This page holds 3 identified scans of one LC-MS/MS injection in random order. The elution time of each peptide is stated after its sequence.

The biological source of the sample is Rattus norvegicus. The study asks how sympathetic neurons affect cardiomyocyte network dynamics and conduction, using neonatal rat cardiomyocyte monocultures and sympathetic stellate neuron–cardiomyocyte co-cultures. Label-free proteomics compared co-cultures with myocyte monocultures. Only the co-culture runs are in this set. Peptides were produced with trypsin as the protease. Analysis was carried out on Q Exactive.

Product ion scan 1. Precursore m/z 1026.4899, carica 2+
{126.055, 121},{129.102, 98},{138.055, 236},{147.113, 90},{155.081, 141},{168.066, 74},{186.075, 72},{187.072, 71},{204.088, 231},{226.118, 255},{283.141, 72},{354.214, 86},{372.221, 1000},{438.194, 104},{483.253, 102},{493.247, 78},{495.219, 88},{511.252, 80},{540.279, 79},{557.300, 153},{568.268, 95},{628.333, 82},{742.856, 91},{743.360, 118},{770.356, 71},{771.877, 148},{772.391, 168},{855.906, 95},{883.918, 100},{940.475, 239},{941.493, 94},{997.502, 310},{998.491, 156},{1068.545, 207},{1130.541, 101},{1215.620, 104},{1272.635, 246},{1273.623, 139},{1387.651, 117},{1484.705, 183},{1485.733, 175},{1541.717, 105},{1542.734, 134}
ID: GEVGPAGPN(deam)GFAGPAGSAGQPGAK
How sure: 0.98
Other possibilities: none close
Labelled peaks:
372.221 → y4
997.502 → y12
226.118 → int. QP
1272.635 → y15
940.475 → y11
1068.545 → y13
1484.705 → y17
772.391 → y9
557.300 → y6
155.081 → int. GP
743.360 → y17^2 isotope
1387.651 → y16
1541.717 → y18
438.194 → int. PAGPN(deam)
1215.620 → y14
483.253 → y5-17
883.918 → y21^2
129.102 → y1-18
568.268 → b7
742.856 → y17^2
147.113 → y1
495.219 → int. PAGPN(deam)G
354.214 → y4-18
628.333 → y7
511.252 → b6
540.279 → y6-17
493.247 → b6-18
283.141 → int. GQP
187.072 → b2
Retention time: 59.0 min

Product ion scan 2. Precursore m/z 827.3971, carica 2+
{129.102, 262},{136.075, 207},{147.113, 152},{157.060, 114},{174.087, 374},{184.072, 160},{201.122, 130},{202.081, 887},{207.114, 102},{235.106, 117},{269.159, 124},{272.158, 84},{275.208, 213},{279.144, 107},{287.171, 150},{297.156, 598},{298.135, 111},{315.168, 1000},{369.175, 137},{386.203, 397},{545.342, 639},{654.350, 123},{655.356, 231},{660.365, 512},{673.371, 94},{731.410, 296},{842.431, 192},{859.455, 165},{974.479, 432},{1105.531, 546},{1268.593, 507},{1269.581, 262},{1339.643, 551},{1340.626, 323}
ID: NSIAYMDQAN(deam)GNVKK
How sure: 0.99
Other possibilities: none close
Labelled peaks:
315.168 → b3
202.081 → b2
545.342 → y5
297.156 → b3-18
1339.643 → y12
1105.531 → y10
660.365 → y6
1268.593 → y11
974.479 → y9
386.203 → b4
174.087 → a2
731.410 → y7
129.102 → y1-18
275.208 → y2
136.075 → immonium Y
842.431 → y8-17
859.455 → y8
184.072 → b2-18
147.113 → y1
287.171 → a3
369.175 → b4-17
201.122 → int. SI
235.106 → int. AY
298.135 → b3-17
207.114 → int. AY-28
272.158 → int. SIA
Retention time: 47.5 min

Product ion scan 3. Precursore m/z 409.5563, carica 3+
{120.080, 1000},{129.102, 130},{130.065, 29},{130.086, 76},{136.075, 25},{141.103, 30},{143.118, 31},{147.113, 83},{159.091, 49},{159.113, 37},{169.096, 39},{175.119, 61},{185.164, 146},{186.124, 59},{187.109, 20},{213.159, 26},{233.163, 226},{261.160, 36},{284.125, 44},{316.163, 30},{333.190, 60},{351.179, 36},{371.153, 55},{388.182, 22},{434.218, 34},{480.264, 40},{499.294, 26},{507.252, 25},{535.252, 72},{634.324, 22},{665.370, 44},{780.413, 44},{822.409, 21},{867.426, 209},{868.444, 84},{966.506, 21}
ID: FLVSDK(cam)FWK
How sure: 0.90
Other possibilities: none close
Labelled peaks:
120.080 → immonium F
233.163 → a2
867.426 → y6
185.164 → int. LV-28
129.102 → y1-18
147.113 → y1
130.086 → y1-17
535.252 → int. SDK(cam)F
333.190 → y2
159.091 → immonium W
665.370 → y4
780.413 → y5
480.264 → y3
169.096 → int. VS-18
159.113 → int. VS-28
261.160 → b2
434.218 → y6^2
316.163 → y2-17
213.159 → int. LV
388.182 → int. SDK(cam)
966.506 → y7
187.109 → int. VS
Retention time: 81.3 min